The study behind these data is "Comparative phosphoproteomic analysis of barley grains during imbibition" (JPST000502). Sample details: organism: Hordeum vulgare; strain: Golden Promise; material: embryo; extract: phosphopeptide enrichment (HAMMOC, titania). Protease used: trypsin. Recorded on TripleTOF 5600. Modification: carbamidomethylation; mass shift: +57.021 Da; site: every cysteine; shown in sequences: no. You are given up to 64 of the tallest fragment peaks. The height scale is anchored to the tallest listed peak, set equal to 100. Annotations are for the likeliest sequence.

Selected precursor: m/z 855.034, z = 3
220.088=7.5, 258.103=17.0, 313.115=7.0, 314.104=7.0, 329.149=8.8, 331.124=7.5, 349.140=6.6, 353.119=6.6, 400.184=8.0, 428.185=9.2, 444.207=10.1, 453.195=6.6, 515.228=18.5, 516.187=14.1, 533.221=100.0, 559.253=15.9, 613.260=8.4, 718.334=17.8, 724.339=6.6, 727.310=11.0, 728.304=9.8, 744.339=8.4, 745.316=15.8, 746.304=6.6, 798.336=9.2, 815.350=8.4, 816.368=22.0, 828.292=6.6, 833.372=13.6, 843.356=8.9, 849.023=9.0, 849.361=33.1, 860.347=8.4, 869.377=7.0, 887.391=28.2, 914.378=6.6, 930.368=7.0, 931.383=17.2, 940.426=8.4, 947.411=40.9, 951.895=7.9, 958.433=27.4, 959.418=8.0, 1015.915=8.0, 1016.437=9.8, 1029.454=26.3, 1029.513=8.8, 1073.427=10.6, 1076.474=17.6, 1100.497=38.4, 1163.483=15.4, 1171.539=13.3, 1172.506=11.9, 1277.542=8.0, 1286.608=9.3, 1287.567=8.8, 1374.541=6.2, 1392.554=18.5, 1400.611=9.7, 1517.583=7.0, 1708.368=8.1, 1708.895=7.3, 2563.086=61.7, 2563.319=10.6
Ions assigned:
m/z 349.140: y3 +ENS
m/z 533.221: y5 +PS
m/z 718.334: y7 +GK
m/z 833.372: y8 +D
m/z 947.411: y9 +N
m/z 1163.483: y11 +SE
m/z 1277.542: y12 +N
m/z 1392.554: y13 +D
m/z 559.253: b6
m/z 745.316: b8 +AD
m/z 816.368: b9 +A
m/z 887.391: b10 +A
m/z 958.433: b11 +A
m/z 1029.454: b12 +A
m/z 1100.497: b13 +A
m/z 1171.539: b14 +A
m/z 1400.611: b16 +DN
m/z 1172.506: b25^2
m/z 331.124: y3-H2O
m/z 516.187: y5-NH3
m/z 815.350: y8-H2O
m/z 930.368: y9-NH3
m/z 1374.541: y13-H2O
m/z 1517.583: y15-NH3
m/z 727.310: b8-H2O
m/z 798.336: b9-H2O
m/z 869.377: b10-H2O
m/z 940.426: b11-H2O
m/z 849.023: prec-H2O^3
m/z 849.361: prec-NH3^3
m/z 2563.086: prec
Likeliest peptide: MGLGEAADAAAAAADNSENDGKPSENS, 0.99
Formula: C100H159N31O46S | Calculated monoisotopic mass: 2562.0776 Da | Share of listed intensity explained: 67% | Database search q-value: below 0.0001 | Precursor neutral mass: 2562.080 Da | Residues whose order the peaks leave open: M1-A6, A7-D8, S17-E18, G21-K22, P23-S24, N26-S27